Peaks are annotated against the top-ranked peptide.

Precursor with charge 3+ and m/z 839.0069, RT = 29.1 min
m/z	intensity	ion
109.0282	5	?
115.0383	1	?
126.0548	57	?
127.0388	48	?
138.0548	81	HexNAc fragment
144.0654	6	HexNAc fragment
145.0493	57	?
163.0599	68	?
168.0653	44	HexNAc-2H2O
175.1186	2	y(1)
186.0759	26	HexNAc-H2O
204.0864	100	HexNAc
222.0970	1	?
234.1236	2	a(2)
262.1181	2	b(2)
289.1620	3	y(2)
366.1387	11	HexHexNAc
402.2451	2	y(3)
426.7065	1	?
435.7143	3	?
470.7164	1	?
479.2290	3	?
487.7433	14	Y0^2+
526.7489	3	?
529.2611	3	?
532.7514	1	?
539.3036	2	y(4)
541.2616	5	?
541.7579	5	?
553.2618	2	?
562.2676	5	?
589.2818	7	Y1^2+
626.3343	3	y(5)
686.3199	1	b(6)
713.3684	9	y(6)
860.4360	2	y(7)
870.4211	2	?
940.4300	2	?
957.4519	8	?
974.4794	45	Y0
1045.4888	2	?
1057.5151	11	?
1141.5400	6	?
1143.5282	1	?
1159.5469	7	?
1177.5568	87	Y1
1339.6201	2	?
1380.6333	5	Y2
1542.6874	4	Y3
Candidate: N[Glycan:HexNAc2Hex7]FSSHINR (0.90)
Monoisotopic mass: 2514.0015 Da
Intensity explained: 60%
From protein: 5'-3' exonuclease PLD4 (Pld4, Q8BG07)
Organism: Mus musculus
Measured neutral mass: 2513.999 Da
Stretches of unproven order: none

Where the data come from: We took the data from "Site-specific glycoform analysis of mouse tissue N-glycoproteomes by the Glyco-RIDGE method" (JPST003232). Source species: Mus musculus. The study maps site-specific N-glycoforms across six mouse tissues (kidney, liver, pancreas, spleen, stomach, testis) to compare glycan heterogeneity between tissues. It uses an MS1-based glycopeptide detection method (Glyco-RIDGE). Glycopeptides were desialylated and some were fractionated on reversed-phase (ODS) before LC-MS. Sample conditions: material: spleen. Digest: trypsin. The mass spectrometer used for acquisition was LTQ Orbitrap Velos.